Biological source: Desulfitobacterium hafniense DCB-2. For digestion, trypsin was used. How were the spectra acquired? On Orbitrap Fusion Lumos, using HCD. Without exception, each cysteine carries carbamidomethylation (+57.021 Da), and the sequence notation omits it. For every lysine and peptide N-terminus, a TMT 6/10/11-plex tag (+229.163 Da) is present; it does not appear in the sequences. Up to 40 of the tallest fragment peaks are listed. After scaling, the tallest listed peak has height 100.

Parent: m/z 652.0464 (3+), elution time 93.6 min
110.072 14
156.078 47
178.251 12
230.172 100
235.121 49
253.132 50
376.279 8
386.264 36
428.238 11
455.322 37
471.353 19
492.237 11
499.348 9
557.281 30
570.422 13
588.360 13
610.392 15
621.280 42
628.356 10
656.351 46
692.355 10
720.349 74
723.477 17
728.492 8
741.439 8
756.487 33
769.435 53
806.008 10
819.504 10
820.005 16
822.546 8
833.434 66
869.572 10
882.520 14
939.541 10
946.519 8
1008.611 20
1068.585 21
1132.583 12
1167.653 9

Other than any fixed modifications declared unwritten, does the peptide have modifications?
Yes, it is modified: oxidation on M1.

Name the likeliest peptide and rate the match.
1. M[+15.9949]DEVLIGEVIKPH (almost certain)

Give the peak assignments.
ion	m/z
immonium H	110.072
y1+	156.078
whole tag	230.172
y2-H2O+	235.121
y2+	253.132
b2-CH4SO+	428.238
b2+	492.237
b3-CH4SO+	557.281
internal VIK	570.422
y3+	610.392
b3+	621.280
b4-CH4SO+	656.351
a4+	692.355
b4+	720.349
y4+	723.477
b5-CH4SO+	769.435
y5+	822.546
b5+	833.434
b6-CH4SO+	882.520
b7-CH4SO+	939.541
b6+	946.519
y7+	1008.611
b8-CH4SO+	1068.585
b8+	1132.583
b9-CH4SO+	1167.653